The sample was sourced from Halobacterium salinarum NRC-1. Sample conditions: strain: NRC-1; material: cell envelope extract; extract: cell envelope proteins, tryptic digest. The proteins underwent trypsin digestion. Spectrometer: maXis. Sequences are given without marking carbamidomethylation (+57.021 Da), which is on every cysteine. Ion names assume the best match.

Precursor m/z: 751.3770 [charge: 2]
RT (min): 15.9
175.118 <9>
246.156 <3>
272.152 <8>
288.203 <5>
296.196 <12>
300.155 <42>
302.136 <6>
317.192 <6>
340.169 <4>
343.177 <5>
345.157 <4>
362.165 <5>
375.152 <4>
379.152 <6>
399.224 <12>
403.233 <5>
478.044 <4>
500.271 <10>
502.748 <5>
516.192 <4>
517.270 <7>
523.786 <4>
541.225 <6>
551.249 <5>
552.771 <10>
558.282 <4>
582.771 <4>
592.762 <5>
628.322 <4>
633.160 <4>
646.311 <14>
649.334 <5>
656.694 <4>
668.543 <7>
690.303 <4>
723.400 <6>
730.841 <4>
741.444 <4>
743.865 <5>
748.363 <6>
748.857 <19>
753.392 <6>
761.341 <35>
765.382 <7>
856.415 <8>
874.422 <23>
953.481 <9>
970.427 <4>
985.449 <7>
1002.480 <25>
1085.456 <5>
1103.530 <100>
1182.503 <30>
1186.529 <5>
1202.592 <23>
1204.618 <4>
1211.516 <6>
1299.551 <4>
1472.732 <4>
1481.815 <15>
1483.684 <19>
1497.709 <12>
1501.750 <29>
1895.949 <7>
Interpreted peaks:
175.12  y1+
246.16  y2+
317.19  y3+
517.27  y5+
646.31  y6+
761.34  y7+
874.42  y8+
1002.48  y9+
1103.53  y10+
1202.59  y11+
300.16  b3+
399.22  b4+
500.27  b5+
628.32  b6+
856.42  y8-H2O+
985.45  y9-NH3+
649.33  y12-H2O++
723.40  b7-H2O+
1501.75  precursor+
Rank 1: DALVTQIDEAEAAR, high
Chemical formula: C62H104N18O25
Error: -1.7 ppm
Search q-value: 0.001
From protein: Transducer protein CosT (cosT, Q9HP84)
Protein positions: 390-403
Organism: Halobacterium salinarum